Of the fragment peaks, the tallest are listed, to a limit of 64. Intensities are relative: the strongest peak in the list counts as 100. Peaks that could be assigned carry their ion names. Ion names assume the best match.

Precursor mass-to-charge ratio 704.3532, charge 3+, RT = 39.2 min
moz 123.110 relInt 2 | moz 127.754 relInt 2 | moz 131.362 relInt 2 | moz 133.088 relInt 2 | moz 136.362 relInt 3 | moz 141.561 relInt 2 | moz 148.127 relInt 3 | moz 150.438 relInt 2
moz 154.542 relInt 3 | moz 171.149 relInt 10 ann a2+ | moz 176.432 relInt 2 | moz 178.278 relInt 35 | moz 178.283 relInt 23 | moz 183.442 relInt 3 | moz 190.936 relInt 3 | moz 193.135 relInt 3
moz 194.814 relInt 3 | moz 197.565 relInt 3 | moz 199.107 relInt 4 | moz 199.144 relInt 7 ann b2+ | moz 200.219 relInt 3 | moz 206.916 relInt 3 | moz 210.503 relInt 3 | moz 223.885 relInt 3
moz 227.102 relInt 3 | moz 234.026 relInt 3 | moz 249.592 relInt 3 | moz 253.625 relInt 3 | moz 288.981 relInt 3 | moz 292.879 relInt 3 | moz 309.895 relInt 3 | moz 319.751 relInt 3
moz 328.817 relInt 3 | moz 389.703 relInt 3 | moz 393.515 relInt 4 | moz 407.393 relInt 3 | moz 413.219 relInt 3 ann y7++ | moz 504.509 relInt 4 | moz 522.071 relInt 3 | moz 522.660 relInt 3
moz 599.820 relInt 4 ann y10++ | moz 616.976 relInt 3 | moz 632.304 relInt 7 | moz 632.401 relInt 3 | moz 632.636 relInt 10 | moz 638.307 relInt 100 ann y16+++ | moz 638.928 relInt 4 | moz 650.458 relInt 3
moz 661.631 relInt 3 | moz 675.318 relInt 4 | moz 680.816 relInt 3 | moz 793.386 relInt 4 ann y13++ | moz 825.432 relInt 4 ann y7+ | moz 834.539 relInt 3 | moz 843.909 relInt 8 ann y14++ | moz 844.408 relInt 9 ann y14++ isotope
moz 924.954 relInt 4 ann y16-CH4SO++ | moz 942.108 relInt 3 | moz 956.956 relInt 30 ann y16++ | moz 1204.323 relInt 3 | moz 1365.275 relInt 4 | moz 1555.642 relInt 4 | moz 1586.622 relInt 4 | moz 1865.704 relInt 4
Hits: {"VVPETEEEIM[Oxidation]LHNTAVQR": "highly likely"}
Mods: oxidation on M10; Formula: C89H147N25O32S; Bond coverage: 5 of 17; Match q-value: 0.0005; Residues whose order the peaks leave open: P3-E4, I9-L11, H12-R18

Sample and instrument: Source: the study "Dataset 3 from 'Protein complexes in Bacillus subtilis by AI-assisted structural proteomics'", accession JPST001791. Derived from Bacillus subtilis subsp. subtilis str. 168. Sample conditions: strain: 168; material: cells, soluble proteome; treatment: in-cell crosslinking with DSSO; extract: crosslinked peptides enriched by cation exchange and size exclusion chromatography. The protein sample was treated with trypsin for digestion. Instrument used: Orbitrap Fusion Lumos.